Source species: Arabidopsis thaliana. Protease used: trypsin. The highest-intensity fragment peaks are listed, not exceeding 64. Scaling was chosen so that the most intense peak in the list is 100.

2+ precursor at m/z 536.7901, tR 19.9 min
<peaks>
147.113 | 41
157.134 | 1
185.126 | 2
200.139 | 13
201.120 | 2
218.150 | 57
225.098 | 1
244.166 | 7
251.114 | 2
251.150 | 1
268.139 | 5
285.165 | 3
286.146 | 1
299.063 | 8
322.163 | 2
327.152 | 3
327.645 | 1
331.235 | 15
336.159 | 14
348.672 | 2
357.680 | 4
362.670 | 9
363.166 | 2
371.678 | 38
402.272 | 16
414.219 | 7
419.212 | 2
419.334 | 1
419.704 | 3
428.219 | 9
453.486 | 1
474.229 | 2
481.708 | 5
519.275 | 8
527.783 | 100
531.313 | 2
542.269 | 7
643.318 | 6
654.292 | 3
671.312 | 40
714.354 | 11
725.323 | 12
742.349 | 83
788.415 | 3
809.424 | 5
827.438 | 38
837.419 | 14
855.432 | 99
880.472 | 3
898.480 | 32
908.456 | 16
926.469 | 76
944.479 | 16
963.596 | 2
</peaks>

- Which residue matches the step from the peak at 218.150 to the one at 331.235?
  Difference 113.085, in line with leucine or isoleucine (L/I) (residue mass 113.084).

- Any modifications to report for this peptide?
  No.

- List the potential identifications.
  QREQEALAK, probability 99%

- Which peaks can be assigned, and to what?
  147.113 y1, 200.139 y2-H2O, 218.150 y2, 268.139 b2-NH3, 285.165 b2, 327.152 b5-H2O 2+, 327.645 b5-NH3 2+, 331.235 y3, 336.159 b5 2+, 362.670 b6-H2O 2+, 363.166 b6-NH3 2+, 371.678 b6 2+, 402.272 y4, 419.212 b7-H2O 2+, 419.704 b7-NH3 2+, 428.219 b7 2+, 527.783 precursor-H2O 2+, 531.313 y5, 542.269 b4, 643.318 a5, 671.312 b5, 714.354 a6, 725.323 b6-NH3, 742.349 b6, 788.415 y7, 827.438 a7, 837.419 b7-H2O, 855.432 b7, 898.480 a8, 908.456 b8-H2O, 926.469 b8

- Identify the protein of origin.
  At2g44200/F6E13.34 (At2g44200, O64855), residues 143 to 151 (other genes whose proteins hold it: 3).

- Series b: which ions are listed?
  b2, b4, b5, b6, b7 and b8.

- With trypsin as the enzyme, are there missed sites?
  1 missed: after R2.

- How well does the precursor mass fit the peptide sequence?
  Error in ppm: -1.5 (calculated m/z 536.7909).